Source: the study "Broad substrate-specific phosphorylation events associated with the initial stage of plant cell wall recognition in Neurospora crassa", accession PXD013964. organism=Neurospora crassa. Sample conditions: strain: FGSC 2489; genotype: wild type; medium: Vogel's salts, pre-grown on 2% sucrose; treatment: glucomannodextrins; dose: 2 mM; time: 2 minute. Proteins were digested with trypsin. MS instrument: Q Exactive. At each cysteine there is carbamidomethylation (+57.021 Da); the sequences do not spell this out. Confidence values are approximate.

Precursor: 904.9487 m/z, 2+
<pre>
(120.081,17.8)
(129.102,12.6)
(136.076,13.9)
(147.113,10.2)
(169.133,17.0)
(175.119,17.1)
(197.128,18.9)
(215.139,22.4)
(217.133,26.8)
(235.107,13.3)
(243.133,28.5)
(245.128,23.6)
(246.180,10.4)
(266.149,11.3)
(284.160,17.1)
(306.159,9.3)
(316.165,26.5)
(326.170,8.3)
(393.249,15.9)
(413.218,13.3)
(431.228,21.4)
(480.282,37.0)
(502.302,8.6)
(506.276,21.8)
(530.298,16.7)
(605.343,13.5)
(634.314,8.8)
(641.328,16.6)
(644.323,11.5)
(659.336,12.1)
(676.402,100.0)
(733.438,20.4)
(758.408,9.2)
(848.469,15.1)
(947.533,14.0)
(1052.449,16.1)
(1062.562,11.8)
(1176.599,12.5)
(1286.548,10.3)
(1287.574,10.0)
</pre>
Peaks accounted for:
- y1+ +R, 175.119
- y2+ +M, 306.159
- y4+ +TV, 506.276
- y5+ +V, 605.343
- y6+ +K, 733.438
- y7+ +D, 848.469
- y8+ +V, 947.533
- y9+ +D, 1062.562
- y10+ +N, 1176.599
- b2+ +IE, 243.133
- y11-NH3++, 644.323
- a2+, 215.139
- immonium F, 120.081
Likeliest peptide: IEFDQNDVDKVTVMR (confidence 0.99)
Mods: none
Formula: C77H125N21O27S
Calculated monoisotopic mass: 1807.8774 Da
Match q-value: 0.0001
Source protein: Aha1 domain-containing protein (NCU04087, Q7RWM2)
Position in protein: 276-290
Taxon: Neurospora crassa
Order taken from the database: I1-E2, F3-Q5, T12-V13